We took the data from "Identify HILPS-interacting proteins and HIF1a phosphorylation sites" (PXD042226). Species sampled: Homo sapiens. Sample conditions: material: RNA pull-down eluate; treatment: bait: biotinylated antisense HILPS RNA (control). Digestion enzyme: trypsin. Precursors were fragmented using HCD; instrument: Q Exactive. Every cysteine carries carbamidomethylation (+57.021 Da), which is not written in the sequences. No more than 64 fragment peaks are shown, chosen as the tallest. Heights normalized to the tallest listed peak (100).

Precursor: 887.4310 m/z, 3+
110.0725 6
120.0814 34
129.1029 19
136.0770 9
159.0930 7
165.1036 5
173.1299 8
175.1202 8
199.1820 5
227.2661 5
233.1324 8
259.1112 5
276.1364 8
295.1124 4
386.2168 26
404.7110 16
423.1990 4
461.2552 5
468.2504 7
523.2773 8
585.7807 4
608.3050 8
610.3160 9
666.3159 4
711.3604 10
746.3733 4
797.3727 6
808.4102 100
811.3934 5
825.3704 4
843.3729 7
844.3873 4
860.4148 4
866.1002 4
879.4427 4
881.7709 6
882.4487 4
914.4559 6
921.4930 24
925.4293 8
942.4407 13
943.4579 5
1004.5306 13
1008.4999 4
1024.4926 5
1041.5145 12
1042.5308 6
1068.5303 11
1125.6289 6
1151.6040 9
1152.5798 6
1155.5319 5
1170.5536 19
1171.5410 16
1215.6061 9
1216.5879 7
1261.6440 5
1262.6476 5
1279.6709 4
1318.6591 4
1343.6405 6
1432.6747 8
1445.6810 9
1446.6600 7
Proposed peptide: [-17.0265]-QLKDNTCVVEFQFM[+15.9949]LPTSHPNR
Confidence: almost certain, 99%
Molecular formula: C116H178N32O36S2
Theoretical neutral mass: 2659.2523 Da
Error: +7.1 ppm
Bond coverage: 14 of 21
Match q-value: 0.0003
Protein match: Acetyl-CoA carboxylase 1 (ACACA, Q13085)
Residues: 1170-1191
Protein's organism: Homo sapiens
Observed mass: 2659.271 Da
Order not shown by the fragments: Q1-D4, N5-C7, F11-Q12, P20-N21
Assignments:
m/z 110.0725: imm(H)
m/z 120.0814: imm(F)
m/z 175.1202: y1
m/z 276.1364: FQ internal
m/z 295.1124: FM[+15.9949] internal
m/z 386.2168: y3
m/z 404.7110: y7++
m/z 423.1990: PTSH internal
m/z 461.2552: y8++
m/z 468.2504: b4
m/z 523.2773: y4
m/z 585.7807: b10++
m/z 608.3050: y10++
m/z 610.3160: y5
m/z 666.3159: b6-NH3
m/z 711.3604: y6
m/z 808.4102: y7
m/z 825.3704: b7-H2O
m/z 843.3729: b7
m/z 866.1002: parent-CH4SO+++
m/z 921.4930: y8
m/z 925.4293: b8-NH3
m/z 942.4407: b8
m/z 1004.5306: y9-CH4SO
m/z 1024.4926: b9-NH3
m/z 1041.5145: b9
m/z 1068.5303: y9
m/z 1151.6040: y10-CH4SO
m/z 1170.5536: b10
m/z 1215.6061: y10
m/z 1279.6709: y11-CH4SO
m/z 1445.6810: b12